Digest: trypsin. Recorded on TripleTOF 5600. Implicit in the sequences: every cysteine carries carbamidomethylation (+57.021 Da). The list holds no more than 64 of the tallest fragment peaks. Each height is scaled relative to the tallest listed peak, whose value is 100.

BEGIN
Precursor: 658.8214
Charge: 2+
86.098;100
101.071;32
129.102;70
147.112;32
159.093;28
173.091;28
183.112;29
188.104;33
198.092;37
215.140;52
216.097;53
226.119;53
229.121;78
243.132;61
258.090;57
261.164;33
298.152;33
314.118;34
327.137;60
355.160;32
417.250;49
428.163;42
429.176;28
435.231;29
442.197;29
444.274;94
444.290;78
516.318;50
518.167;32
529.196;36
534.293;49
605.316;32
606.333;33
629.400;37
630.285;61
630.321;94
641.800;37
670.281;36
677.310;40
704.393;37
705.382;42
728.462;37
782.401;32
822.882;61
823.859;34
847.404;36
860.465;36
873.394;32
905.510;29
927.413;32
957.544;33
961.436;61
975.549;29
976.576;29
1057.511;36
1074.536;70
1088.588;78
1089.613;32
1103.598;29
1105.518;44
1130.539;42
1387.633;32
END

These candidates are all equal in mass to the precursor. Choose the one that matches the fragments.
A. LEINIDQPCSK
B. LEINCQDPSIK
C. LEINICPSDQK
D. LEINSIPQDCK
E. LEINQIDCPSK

LEINCQDPSIK, choice B. Count of matched b and y ions: 5 for A, 8 for B, 5 for C, 5 for D and 5 for E.

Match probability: 0.99
Interpreted peaks: 86.098 -> imm L/I, 101.071 -> imm Q, 129.102 -> y1-H2O+, 147.112 -> y1+, 215.140 -> a2+, 243.132 -> b2+, 444.274 -> y4+, 518.167 -> NCQD internal, 630.285 -> b5+, 847.404 -> y7+, 873.394 -> b7+, 961.436 -> y8+, 1057.511 -> y9-NH3+, 1074.536 -> y9+